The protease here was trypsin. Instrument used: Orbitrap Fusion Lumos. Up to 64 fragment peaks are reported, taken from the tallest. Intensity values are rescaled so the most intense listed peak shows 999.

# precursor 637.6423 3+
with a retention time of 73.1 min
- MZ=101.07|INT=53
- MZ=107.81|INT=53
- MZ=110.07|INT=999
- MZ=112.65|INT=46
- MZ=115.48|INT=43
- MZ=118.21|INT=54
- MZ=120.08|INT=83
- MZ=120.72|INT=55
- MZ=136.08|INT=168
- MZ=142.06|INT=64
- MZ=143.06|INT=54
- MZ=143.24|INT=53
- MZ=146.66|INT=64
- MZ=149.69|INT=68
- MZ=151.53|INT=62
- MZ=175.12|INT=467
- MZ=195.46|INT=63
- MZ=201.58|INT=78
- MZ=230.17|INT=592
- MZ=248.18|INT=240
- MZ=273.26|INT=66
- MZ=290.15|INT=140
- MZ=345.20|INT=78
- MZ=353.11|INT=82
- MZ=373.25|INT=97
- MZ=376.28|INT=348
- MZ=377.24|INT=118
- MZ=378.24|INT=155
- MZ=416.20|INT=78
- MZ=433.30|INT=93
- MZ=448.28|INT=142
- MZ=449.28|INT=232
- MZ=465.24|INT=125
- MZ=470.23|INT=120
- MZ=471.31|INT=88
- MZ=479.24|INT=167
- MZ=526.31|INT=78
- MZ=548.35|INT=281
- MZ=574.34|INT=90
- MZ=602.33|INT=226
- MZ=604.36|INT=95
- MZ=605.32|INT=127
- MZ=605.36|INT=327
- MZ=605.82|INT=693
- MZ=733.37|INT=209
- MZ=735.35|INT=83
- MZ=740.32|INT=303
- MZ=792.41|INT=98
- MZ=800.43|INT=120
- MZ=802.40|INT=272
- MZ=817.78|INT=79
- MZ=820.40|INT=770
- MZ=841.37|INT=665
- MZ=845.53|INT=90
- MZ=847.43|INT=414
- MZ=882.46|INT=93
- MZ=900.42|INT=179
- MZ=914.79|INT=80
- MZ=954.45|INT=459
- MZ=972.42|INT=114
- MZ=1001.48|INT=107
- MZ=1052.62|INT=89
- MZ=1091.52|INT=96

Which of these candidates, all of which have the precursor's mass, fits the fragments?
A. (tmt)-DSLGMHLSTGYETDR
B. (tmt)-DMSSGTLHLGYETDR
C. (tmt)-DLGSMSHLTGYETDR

The answer is C. Ion matches (b and y): 7 for A, 4 for B and 10 for C.

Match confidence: 99%
Ion assignments: 110.07 -> H immonium | 136.08 -> Y immonium | 175.12 -> y(1) | 230.17 -> cleaved tag | 290.15 -> y(2) | 345.20 -> b(1) | 470.23 -> b(7)-H2O²⁺ | 479.24 -> b(7)²⁺ | 574.34 -> a(4) | 602.33 -> b(4) | 733.37 -> b(5) | 740.32 -> y(6) | 792.41 -> a(6) | 802.40 -> b(6)-H2O | 820.40 -> b(6) | 841.37 -> y(7) | 954.45 -> y(8)